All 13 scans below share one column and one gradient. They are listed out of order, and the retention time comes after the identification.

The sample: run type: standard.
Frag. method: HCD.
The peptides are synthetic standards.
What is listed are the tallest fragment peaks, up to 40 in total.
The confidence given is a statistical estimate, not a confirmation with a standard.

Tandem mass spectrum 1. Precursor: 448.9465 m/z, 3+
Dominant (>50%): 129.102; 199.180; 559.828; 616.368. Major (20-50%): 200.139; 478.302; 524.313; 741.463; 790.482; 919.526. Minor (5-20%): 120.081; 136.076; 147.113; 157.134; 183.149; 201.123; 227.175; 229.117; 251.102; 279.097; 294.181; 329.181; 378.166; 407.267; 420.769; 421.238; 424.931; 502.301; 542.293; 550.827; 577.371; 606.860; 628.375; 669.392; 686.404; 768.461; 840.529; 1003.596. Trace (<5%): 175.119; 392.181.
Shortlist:
1) IIAKEGGVVALFK 0.99
Annotation: y1 at 147.113; y2 at 294.181; y3 at 407.267; y4 at 478.302; y5 at 577.371; y8 at 790.482; y9 at 919.526; y10++ at 524.313; y11++ at 559.828; y12++ at 616.368; b2 at 227.175; b7 at 669.392; b8 at 768.461; y1-H2O at 129.102; y11-H2O++ at 550.827; a2 at 199.180; internal AK at 200.139; internal AKE at 329.181; F immonium at 120.081
Elution time: 39.5 minutes

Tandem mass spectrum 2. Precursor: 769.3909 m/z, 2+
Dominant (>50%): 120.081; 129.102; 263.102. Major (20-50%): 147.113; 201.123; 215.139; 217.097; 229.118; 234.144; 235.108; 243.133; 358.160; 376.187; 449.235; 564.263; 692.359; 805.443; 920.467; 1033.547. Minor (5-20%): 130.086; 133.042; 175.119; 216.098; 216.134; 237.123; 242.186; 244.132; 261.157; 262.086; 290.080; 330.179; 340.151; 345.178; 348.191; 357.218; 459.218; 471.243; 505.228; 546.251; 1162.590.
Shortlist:
1) FDLELDLKDSQSK 0.99
Annotation: y1 at 147.113; y2 at 234.144; y4 at 449.235; y5 at 564.263; y6 at 692.359; y7 at 805.443; y8 at 920.467; y9 at 1033.547; y10 at 1162.590; b2 at 263.102; b3 at 376.187; b4 at 505.228; y1-H2O at 129.102; y1-NH3 at 130.086; y2-H2O at 216.134; y3-NH3 at 345.178; y5-H2O at 546.251; a2 at 235.108; a3 at 348.191; internal DL-CO at 201.123; internal LE-CO at 215.139; internal SQ at 216.098; internal DL at 229.118; internal LK at 242.186; internal LE at 243.133; internal DLE-H2O at 340.151; internal DLE at 358.160; internal KDSQ at 459.218; internal DLEL at 471.243; F immonium at 120.081
Elution time: 39.9 minutes

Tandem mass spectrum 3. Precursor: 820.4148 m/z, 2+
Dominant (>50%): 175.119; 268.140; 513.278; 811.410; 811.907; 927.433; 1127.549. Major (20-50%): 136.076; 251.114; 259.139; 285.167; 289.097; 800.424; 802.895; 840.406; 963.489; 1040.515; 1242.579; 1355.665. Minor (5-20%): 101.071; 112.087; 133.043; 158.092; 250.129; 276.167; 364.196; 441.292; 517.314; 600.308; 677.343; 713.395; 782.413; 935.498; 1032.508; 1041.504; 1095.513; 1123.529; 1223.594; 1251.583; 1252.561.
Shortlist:
1) QRLDSISYC(cam)QLTR 0.99
Annotation: y1 at 175.119; y2 at 276.167; y4 at 517.314; y5 at 677.343; y6 at 840.406; y7 at 927.433; y8 at 1040.515; y9 at 1127.549; y10 at 1242.579; y11 at 1355.665; b2 at 285.167; b4 at 513.278; b5 at 600.308; b6 at 713.395; b7 at 800.424; b8 at 963.489; b9 at 1123.529; b10 at 1251.583; y1-NH3 at 158.092; y2-NH3 at 259.139; b2-NH3 at 268.140; b7-H2O at 782.413; a1 at 101.071; a8 at 935.498; p-H2O++ at 811.410; p-NH3++ at 811.907; internal C(cam)Q at 289.097; R-NH3 immonium at 112.087; C(cam) immonium at 133.043; Y immonium at 136.076
Elution time: 31.1 minutes

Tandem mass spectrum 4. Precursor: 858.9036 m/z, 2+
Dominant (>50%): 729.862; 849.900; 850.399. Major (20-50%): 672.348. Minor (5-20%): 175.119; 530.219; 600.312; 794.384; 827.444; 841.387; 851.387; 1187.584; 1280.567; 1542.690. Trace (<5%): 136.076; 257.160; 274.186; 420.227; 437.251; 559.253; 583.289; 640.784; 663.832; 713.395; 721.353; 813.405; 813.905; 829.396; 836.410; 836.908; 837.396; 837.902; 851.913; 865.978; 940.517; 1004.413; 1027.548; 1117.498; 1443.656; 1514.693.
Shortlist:
1) EEDRC(cam)SLNIYYVR 0.99
Annotation: y1 at 175.119; y2 at 274.186; y3 at 437.251; y4 at 600.312; y5 at 713.395; y6 at 827.444; y7 at 940.517; y8 at 1027.548; y9 at 1187.584; y10++ at 672.348; y11++ at 729.862; y12++ at 794.384; b4 at 530.219; b8 at 1004.413; b9 at 1117.498; b9++ at 559.253; b10 at 1280.567; b10++ at 640.784; b12 at 1542.690; y2-NH3 at 257.160; y3-NH3 at 420.227; y4-NH3 at 583.289; y10-NH3++ at 663.832; y11-NH3++ at 721.353; a12 at 1514.693; p-H2O++ at 849.900; p-NH3++ at 850.399; Y immonium at 136.076
Elution time: 33.4 minutes

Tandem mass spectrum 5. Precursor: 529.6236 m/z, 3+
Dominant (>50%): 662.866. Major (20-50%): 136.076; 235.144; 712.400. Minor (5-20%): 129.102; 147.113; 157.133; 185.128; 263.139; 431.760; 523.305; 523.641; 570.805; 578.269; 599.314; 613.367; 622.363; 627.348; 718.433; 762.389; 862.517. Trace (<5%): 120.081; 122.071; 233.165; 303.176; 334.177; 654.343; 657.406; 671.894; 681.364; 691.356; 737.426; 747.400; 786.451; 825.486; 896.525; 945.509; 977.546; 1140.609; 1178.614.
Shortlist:
1) YVAIYDPLRYSVK 0.99
Annotation: y1 at 147.113; y7 at 862.517; y7++ at 431.760; y8 at 977.546; y9 at 1140.609; y9++ at 570.805; y10++ at 627.348; y11++ at 662.866; y12++ at 712.400; b2 at 263.139; b3 at 334.177; y1-H2O at 129.102; a2 at 235.144; internal AI-CO at 157.133; internal AI at 185.128; Y immonium at 136.076
Elution time: 41.4 minutes

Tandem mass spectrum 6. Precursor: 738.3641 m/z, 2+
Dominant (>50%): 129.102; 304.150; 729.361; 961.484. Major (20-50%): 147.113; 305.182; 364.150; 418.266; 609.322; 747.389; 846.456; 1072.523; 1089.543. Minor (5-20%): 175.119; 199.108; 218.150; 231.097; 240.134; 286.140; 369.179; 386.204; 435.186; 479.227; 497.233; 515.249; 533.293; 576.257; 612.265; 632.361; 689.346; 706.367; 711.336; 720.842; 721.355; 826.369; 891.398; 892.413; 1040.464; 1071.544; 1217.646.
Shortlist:
1) EEKQDVDVDLSAK 0.99
Annotation: y1 at 147.113; y2 at 218.150; y3 at 305.182; y4 at 418.266; y5 at 533.293; y6 at 632.361; y7 at 747.389; y8 at 846.456; y9 at 961.484; y10 at 1089.543; y11 at 1217.646; y11++ at 609.322; b4 at 515.249; y1-H2O at 129.102; y10-NH3 at 1072.523; b3-H2O at 369.179; b4-H2O at 497.233; b5-H2O at 612.265; b6-H2O at 711.336; a2 at 231.097; p-H2O++ at 729.361; internal EKQ at 386.204
Elution time: 23.8 minutes

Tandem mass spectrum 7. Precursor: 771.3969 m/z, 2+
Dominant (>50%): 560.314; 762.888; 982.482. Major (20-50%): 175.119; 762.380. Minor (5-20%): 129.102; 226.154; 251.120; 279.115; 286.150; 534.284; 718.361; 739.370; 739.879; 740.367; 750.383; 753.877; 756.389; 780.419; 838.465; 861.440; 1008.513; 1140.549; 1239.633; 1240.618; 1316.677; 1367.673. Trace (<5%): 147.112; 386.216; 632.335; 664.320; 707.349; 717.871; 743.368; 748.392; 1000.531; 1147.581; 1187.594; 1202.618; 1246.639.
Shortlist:
1) MFVRFVSDASVQR 0.99
Annotation: y1 at 175.119; y5 at 560.314; y7 at 762.380; y8 at 861.440; y9 at 1008.513; b2 at 279.115; b4 at 534.284; b6 at 780.419; b8 at 982.482; b10 at 1140.549; b12 at 1367.673; y2-NH3 at 286.150; y10-NH3 at 1147.581; y11-NH3 at 1246.639; b5-NH3 at 664.320; a2 at 251.120; p-NH3++ at 762.888
Elution time: 35.0 minutes

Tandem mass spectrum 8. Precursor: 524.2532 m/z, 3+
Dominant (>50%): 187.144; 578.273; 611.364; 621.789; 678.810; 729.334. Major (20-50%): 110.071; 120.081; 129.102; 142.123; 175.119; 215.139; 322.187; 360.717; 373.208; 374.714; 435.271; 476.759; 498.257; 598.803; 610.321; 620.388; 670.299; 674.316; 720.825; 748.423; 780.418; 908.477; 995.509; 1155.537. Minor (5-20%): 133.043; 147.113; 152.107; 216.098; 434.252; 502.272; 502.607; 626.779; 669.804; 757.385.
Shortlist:
1) LTNSC(cam)SQC(cam)GKLFR 0.99
Annotation: y1 at 175.119; y2 at 322.187; y3 at 435.271; y5 at 620.388; y6 at 780.418; y7 at 908.477; y8 at 995.509; y8++ at 498.257; y9 at 1155.537; y9++ at 578.273; y10++ at 621.789; y11++ at 678.810; y12++ at 729.334; b2 at 215.139; y11-H2O++ at 669.804; y11-NH3++ at 670.299; y12-NH3++ at 720.825; a2 at 187.144; internal TN at 216.098; F immonium at 120.081; C(cam) immonium at 133.043
Elution time: 23.0 minutes

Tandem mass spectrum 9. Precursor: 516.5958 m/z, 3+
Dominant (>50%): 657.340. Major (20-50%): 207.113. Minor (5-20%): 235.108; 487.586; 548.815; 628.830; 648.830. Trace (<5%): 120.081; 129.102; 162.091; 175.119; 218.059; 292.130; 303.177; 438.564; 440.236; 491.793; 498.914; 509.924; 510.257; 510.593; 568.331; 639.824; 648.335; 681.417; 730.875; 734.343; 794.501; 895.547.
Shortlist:
1) SFGC(cam)NSTLIKHQR 0.99
Annotation: y1 at 175.119; y2 at 303.177; y3 at 440.236; y4 at 568.331; y5 at 681.417; y6 at 794.501; y7 at 895.547; y8++ at 491.793; y9++ at 548.815; y10++ at 628.830; y11++ at 657.340; y11+++ at 438.564; y12++ at 730.875; y12+++ at 487.586; b2 at 235.108; b3 at 292.130; y11-H2O++ at 648.335; y11-NH3++ at 648.830; a2 at 207.113; p-H2O+++ at 510.593; internal GC(cam) at 218.059; F immonium at 120.081
Elution time: 19.6 minutes

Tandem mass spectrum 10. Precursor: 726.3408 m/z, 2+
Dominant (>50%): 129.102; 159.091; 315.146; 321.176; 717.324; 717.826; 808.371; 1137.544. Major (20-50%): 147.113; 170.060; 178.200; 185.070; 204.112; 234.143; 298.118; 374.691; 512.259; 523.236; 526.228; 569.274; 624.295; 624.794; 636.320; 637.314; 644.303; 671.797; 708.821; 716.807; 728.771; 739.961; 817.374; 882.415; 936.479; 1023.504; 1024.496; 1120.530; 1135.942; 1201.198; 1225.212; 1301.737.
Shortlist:
1) WQNSKGDLSDSSK 0.99
Annotation: y1 at 147.113; y2 at 234.143; y3 at 321.176; y5 at 523.236; y6 at 636.320; y8 at 808.371; y9 at 936.479; y10 at 1023.504; y10++ at 512.259; y11 at 1137.544; y11++ at 569.274; b2 at 315.146; b5 at 644.303; y1-H2O at 129.102; y11-NH3 at 1120.530; y12-H2O++ at 624.295; y12-NH3++ at 624.794; b2-NH3 at 298.118; p-H2O++ at 717.324; p-NH3++ at 717.826; W immonium at 159.091
Elution time: 15.5 minutes

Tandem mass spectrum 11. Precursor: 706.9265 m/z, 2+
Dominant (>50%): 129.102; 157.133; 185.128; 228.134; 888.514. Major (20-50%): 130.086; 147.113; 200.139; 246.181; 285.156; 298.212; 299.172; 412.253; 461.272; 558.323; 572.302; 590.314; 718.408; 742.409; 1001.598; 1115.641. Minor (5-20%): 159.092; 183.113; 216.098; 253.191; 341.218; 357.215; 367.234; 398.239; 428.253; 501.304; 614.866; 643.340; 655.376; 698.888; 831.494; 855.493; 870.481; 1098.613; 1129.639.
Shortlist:
1) LAINLGLKESQVK 0.99
Annotation: y1 at 147.113; y2 at 246.181; y4 at 461.272; y5 at 590.314; y6 at 718.408; y7 at 831.494; y8 at 888.514; y9 at 1001.598; y9++ at 501.304; y10 at 1115.641; y10++ at 558.323; y11++ at 614.866; b2 at 185.128; b3 at 298.212; b4 at 412.253; y1-H2O at 129.102; y1-NH3 at 130.086; y3-NH3 at 357.215; y5-H2O at 572.302; y10-NH3 at 1098.613; a2 at 157.133; internal IN-CO at 200.139; internal SQ at 216.098; internal IN at 228.134; internal NLG at 285.156; internal AIN at 299.172; internal INL at 341.218; internal INLG at 398.239; internal GLKE at 428.253
Elution time: 35.8 minutes

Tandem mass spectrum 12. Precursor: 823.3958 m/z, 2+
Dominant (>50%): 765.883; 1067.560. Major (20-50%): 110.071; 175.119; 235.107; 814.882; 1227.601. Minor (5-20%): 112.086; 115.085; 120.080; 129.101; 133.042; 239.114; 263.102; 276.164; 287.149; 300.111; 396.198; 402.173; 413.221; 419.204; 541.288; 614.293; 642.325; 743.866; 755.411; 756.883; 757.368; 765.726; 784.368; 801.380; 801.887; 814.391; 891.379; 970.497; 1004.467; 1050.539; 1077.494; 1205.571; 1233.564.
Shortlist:
1) DFRC(cam)PSQLTQHTR 0.99
Annotation: y1 at 175.119; y2 at 276.164; y3 at 413.221; y4 at 541.288; y5 at 642.325; y6 at 755.411; y8 at 970.497; y9 at 1067.560; y10 at 1227.601; y10++ at 614.293; y12++ at 765.883; b2 at 263.102; b3 at 419.204; b7 at 891.379; b8 at 1004.467; b10 at 1233.564; y3-NH3 at 396.198; y9-NH3 at 1050.539; y12-H2O++ at 756.883; y12-NH3++ at 757.368; b3-NH3 at 402.173; a2 at 235.107; a10 at 1205.571; p-H2O++ at 814.391; p-NH3++ at 814.882; internal HT at 239.114; H immonium at 110.071; R-NH3 immonium at 112.086; F immonium at 120.080; C(cam) immonium at 133.042
Elution time: 22.9 minutes

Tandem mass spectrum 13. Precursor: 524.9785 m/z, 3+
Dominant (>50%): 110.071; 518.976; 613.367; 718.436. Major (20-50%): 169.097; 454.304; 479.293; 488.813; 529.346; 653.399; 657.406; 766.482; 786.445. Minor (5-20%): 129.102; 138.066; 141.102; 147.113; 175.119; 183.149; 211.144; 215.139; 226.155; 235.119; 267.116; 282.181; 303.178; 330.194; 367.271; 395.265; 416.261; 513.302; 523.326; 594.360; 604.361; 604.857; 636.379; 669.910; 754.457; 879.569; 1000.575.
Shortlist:
1) HPLPKTLEQLIQR 0.99
Annotation: y1 at 175.119; y2 at 303.178; y3 at 416.261; y4 at 529.346; y5 at 657.406; y6 at 786.445; y8 at 1000.575; y10++ at 613.367; y11++ at 669.910; y12++ at 718.436; y12+++ at 479.293; b2 at 235.119; y10-H2O++ at 604.361; y10-NH3++ at 604.857; b3-H2O at 330.194; p-H2O+++ at 518.976; internal PL-CO at 183.149; internal PL at 211.144; internal TL at 215.139; internal PK at 226.155; H immonium at 110.071
Elution time: 37.9 minutes